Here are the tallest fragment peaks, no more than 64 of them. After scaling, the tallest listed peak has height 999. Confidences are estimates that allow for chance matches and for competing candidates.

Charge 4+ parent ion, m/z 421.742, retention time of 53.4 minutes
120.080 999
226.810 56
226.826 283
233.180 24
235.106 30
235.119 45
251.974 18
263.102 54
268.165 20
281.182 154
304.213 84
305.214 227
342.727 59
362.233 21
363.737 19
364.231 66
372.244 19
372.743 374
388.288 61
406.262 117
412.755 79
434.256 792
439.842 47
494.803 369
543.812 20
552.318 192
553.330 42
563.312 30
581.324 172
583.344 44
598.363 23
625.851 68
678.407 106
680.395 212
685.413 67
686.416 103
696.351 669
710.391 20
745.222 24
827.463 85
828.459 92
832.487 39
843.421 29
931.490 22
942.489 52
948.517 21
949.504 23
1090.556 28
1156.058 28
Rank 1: [+304.2071]-EFDFPHK[+304.2071]R
Confidence: 99%
Elemental formula: C66[13C]14H120N16[15N]4O19 | From protein: Aerobactin siderophore biosynthesis protein iucB (iucB, Q6MMQ1) | Residues: 302-309
Ion assignments:
  120.080 imm(F)
  434.256 b1
  696.351 b3
  372.743 y3++
  494.803 y5++
  305.214 intact tag
  552.318 y6++
  581.324 b2
  281.182 y4+++
  406.262 a1
  304.213 y2++
  412.755 y4-NH3++
  625.851 y7++
  364.231 y3-NH3++
  263.102 int(FD)
  235.119 int(PH)
  553.330 a2
  235.106 int(FD-CO)
  563.312 b2-H2O
  843.421 b4

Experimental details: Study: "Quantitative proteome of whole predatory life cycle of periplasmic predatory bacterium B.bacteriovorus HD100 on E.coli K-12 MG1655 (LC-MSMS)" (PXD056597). The sample material stems from Bdellovibrio bacteriovorus HD100. Sample details: strain: HD100 and K-12 MG1655; material: cell pellet; genotype: wild type; medium: Ca/HEPES buffer. The enzyme used for digestion was trypsin. For these measurements the instrument was Orbitrap Fusion Lumos.